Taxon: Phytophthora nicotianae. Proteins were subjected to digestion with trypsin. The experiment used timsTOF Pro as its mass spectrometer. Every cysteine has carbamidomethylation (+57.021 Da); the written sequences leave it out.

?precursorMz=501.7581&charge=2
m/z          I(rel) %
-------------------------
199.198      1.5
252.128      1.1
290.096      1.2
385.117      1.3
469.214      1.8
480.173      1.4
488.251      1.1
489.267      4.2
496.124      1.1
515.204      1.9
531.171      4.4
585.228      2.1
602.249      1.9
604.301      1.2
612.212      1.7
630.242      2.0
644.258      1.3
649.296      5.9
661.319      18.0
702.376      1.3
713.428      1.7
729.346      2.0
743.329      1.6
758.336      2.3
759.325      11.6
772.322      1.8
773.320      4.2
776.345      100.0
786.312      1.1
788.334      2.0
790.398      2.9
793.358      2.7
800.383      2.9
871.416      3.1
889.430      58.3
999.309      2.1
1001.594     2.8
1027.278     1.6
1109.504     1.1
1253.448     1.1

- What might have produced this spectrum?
    ILDGDDQVK: high

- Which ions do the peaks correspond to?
  y4 = 489.267 | y5 = 604.301 | y6 = 661.319 | y7-H2O = 758.336 | y7-NH3 = 759.325 | y7 = 776.345 | y8-H2O = 871.416 | y8 = 889.430

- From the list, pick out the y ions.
  y4, y5, y6, y7 and y8.